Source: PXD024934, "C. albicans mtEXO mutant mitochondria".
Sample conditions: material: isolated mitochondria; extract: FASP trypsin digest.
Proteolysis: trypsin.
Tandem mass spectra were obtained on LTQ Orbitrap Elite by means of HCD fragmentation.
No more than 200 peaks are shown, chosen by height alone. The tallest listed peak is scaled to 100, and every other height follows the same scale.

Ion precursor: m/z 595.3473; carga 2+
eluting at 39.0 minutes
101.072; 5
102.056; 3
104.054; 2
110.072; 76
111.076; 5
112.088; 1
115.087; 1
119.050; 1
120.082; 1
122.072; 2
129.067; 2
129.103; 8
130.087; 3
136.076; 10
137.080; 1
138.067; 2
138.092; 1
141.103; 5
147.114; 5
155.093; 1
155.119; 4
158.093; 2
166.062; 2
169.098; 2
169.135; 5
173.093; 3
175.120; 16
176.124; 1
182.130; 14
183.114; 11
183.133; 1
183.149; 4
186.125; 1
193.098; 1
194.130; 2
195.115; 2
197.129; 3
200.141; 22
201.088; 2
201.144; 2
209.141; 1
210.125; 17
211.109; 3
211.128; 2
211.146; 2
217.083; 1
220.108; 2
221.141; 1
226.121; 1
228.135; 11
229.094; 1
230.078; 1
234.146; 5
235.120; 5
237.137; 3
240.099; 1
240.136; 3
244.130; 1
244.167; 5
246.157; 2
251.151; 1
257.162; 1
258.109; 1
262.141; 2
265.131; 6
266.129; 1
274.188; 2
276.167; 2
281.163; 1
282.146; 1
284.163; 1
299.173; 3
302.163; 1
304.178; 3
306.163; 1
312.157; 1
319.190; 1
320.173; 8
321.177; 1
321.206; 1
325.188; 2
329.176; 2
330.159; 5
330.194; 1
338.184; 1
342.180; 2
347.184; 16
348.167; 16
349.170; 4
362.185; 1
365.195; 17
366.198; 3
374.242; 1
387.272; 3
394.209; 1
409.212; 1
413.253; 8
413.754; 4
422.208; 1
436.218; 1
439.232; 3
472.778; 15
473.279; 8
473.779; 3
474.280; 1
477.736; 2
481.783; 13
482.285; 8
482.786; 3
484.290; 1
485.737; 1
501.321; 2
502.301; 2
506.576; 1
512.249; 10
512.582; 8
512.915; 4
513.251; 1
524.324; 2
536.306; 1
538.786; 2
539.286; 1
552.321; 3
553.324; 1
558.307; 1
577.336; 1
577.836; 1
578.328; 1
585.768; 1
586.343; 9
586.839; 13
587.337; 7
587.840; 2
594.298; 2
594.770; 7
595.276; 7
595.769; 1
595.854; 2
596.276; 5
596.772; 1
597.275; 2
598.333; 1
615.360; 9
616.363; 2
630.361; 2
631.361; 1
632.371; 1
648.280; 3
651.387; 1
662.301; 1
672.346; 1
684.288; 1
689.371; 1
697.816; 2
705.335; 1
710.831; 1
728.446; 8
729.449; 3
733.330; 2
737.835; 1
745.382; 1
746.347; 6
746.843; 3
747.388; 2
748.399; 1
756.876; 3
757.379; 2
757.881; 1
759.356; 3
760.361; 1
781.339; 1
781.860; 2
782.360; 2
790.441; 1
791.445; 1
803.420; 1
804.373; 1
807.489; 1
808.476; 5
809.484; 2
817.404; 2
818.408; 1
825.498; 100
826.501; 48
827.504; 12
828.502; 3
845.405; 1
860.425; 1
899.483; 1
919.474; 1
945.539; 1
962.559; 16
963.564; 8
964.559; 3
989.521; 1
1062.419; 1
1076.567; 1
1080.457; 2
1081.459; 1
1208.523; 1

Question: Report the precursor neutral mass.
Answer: The calculation (m/z − 1.00728) × 2 returns 1188.680 Da.

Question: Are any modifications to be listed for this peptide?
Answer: Nope.

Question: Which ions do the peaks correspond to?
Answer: y(1)+ = 175.120, y(2)+ = 274.188, y(3)+ = 387.272, y(4)+ = 501.321, y(5)+ = 615.360, y(6)+ = 728.446, y(7)+ = 825.498, y(7)++ = 413.253, y(8)+ = 962.559, y(8)++ = 481.783, b(2)+ = 228.135, b(3)+ = 365.195, b(6)+ = 689.371, b(7)+ = 803.420, y(1)-NH3+ = 158.093, y(2)-NH3+ = 257.162, y(4)-NH3+ = 484.290, y(5)-NH3+ = 598.333, y(7)-NH3+ = 808.476, y(8)-NH3+ = 945.539, b(2)-H2O+ = 210.125, b(2)-NH3+ = 211.109, b(3)-H2O+ = 347.184, b(3)-NH3+ = 348.167, b(5)-NH3+ = 558.307, b(6)-NH3+ = 672.346, b(8)-NH3+ = 899.483, a(1)+ = 101.072, a(2)+ = 200.141, precursor-H2O++ = 586.343, precursor-NH3++ = 586.839, int. PI-CO = 183.149, int. VH-CO = 209.141, int. PI = 211.146, int. NN = 229.094, int. HP = 235.120, int. VH = 237.137, int. PIN = 325.188, int. INN = 342.180, int. PINN = 439.232, int. PINNI = 552.321, int. PINNIV = 651.387, H immonium = 110.072, R-NH3 immonium = 112.088, H immonium isotope = 111.076, y(1)+ isotope = 176.124, a(2)+ isotope = 201.144, b(2)-H2O+ isotope = 211.128, b(3)-NH3+ isotope = 349.170, b(3)+ isotope = 366.198, y(7)++ isotope = 413.754, y(8)++ isotope = 482.285, y(8)++ 2nd isotope = 482.786, int. PINNI isotope = 553.324, precursor-NH3++ isotope = 587.337, precursor-NH3++ 2nd isotope = 587.840, y(5)+ isotope = 616.363, y(6)+ isotope = 729.449, y(7)-NH3+ isotope = 809.484, y(7)+ isotope = 826.501, y(7)+ 2nd isotope = 827.504, y(7)+ 3rd isotope = 828.502, y(8)+ isotope = 963.564

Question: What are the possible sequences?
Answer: QVHPINNIVR
Probability: 99%
Not ruled out: none close

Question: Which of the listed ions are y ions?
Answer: y1, y2, y3, y4, y5, y6, y7 and y8.

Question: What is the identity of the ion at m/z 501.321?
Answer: The identity of the m/z 501.321 peak is y(4)+: the last 4 residues (NIVR), charge 1+.

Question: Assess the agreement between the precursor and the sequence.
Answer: The theoretical m/z is 595.3436, which gives an error of +6.1 ppm.

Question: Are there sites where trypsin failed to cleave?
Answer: The peptide contains none.